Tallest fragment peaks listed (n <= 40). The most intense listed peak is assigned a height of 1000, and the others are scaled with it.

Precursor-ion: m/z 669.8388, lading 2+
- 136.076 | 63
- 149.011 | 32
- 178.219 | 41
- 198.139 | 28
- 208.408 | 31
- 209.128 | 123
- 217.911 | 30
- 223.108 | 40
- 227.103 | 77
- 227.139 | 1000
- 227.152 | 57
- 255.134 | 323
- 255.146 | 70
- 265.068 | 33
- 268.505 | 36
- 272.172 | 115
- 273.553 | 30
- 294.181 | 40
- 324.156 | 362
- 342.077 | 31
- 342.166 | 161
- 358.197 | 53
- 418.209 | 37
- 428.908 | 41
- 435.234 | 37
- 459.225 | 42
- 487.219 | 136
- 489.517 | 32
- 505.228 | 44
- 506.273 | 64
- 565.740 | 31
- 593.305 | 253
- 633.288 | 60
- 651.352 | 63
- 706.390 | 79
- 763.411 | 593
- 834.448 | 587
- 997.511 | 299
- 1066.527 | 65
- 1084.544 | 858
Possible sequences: {"(+26)-DISYAGISAYPR": 0.85, "anything else": 0.15}
Modifications: an acetaldehyde adduct on the N-terminus
Calculated monoisotopic mass: 1337.6616 Da
Error: +1.1 ppm
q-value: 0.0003
Organism: Flavobacterium johnsoniae
Order not shown by the fragments: D1-I2, P11-R12
Interpreted peaks: y2 = 272.172 | y3 = 435.234 | y4 = 506.273 | y5 = 593.305 | y6 = 706.390 | y7 = 763.411 | y8 = 834.448 | y9 = 997.511 | y10 = 1084.544 | b2 = 255.134 | b3 = 342.166 | b4 = 505.228 | b6 = 633.288 | y2-NH3 = 255.146 | y3-NH3 = 418.209 | y10-H2O = 1066.527 | b3-H2O = 324.156 | b4-H2O = 487.219 | a2 = 227.139 | immonium Y = 136.076

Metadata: Sample source (organism): Flavobacterium johnsoniae UW101. Experimental condition: strain: UW101; extract: SDS-PAGE gel bands, trypsin digest. Digestion was done with trypsin. Analysis was carried out on Orbitrap Fusion Lumos.